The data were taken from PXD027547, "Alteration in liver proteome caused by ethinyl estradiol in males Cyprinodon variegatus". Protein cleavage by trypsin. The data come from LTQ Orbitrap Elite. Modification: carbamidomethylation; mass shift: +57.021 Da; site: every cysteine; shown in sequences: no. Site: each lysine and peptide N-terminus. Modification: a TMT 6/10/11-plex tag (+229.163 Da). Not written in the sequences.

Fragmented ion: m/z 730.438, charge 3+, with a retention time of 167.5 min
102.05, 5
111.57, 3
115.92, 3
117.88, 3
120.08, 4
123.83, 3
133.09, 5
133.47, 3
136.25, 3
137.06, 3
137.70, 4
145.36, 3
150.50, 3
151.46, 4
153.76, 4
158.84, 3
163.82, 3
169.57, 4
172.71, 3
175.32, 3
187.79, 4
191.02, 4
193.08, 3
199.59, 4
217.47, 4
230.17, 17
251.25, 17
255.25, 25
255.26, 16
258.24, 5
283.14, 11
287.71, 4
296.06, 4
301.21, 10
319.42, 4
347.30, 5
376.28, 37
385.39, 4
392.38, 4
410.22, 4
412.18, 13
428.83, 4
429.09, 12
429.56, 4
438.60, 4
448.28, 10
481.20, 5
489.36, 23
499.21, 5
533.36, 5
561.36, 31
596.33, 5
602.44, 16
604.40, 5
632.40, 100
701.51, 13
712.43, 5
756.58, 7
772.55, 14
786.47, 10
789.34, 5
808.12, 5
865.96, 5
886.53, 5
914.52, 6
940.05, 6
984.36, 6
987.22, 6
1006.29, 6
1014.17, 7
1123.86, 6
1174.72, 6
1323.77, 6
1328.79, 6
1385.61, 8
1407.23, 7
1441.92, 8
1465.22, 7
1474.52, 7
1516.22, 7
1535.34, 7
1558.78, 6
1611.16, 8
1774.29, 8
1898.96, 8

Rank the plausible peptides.
AFLAPGQESSSLAVLLK
Conf.: near certain

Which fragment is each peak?
- immonium E, 102.05
- immonium F, 120.08
- cleaved tag, 230.17
- int PGQ, 283.14
- b1, 301.21
- y1, 376.28
- int PGQE, 412.18
- b2, 448.28
- y2, 489.36
- int PGQES, 499.21
- a3, 533.36
- b3, 561.36
- y3, 602.44
- a4, 604.40
- b4, 632.40
- y4, 701.51
- y5, 772.55
- b6, 786.47
- a7, 886.53
- b7, 914.52

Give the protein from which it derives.
Dynactin subunit 1 (A0A3Q2CP40), residues 729 to 745 (not unique: other genes encoding it, 2).